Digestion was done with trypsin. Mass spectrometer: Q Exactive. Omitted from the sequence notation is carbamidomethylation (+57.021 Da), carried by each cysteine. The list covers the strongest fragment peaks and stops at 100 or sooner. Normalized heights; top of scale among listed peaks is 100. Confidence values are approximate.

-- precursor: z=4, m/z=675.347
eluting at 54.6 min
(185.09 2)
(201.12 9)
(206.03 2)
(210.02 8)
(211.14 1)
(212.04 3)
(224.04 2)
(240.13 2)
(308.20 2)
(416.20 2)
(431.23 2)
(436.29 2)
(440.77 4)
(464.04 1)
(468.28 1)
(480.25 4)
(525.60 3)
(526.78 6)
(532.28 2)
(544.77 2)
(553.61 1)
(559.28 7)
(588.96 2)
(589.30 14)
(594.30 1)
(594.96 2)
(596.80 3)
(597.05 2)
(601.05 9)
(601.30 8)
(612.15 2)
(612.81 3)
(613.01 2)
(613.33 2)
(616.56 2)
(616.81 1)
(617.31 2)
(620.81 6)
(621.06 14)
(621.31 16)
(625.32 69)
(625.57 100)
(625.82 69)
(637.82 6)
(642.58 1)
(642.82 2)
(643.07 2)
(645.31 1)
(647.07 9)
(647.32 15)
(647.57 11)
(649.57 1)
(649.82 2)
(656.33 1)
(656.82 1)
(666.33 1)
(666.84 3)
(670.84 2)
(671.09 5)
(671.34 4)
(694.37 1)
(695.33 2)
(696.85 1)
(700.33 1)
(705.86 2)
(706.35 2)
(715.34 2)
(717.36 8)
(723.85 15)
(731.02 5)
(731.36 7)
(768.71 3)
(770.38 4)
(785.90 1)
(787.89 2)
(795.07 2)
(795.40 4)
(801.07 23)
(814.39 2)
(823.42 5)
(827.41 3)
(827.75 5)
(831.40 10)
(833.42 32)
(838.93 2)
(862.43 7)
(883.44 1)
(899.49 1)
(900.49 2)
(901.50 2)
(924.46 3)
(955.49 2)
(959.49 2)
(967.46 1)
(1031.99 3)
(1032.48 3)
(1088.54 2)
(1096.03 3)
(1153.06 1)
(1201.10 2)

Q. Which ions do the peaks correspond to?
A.
mz,ion
625.57,y(22)^4+ 13C
625.82,y(22)^4+ 13C2
625.32,y(22)^4+
833.42,y(22)^3+
801.07,y(21)^3+
647.32,y(23)^4+ 13C
723.85,y(13)^2+
589.30,y(5)
647.57,y(23)^4+ 13C2
831.40,y(7)
647.07,y(23)^4+
201.12,b(2)
601.05,y(21)^4+
717.36,y(6)
601.30,y(21)^4+ 13C
862.43,y(23)^3+
731.36,y(19)^3+ 13C
559.28,y(15)^3+
637.82,y(11)^2+
671.09,parent-17^4+
731.02,y(19)^3+
671.34,parent-17^4+ 13C
480.25,y(8)^2+
1096.03,y(19)^2+
1031.99,y(18)^2+
768.71,y(20)^3+
525.60,y(14)^3+
695.33,y(12)^2+
715.34,y(13)-17^2+
959.49,y(8)
416.20,y(7)^2+
1088.54,y(9)
532.28,y(4)
787.89,y(14)^2+
814.39,y(7)-17
436.29,PPIK internal
670.84,parent-18^4+
1201.10,y(21)^2+
308.20,PPI internal
544.77,y(9)^2+
431.23,y(3)
645.31,y(17)^3+
967.46,y(17)^2+
700.33,y(6)-17
594.30,y(10)^2+
468.28,PIKE internal

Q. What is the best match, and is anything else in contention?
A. ISPPIKEEETKGDSVEKNQGTQQR
Confidence: 0.99
Could also be: none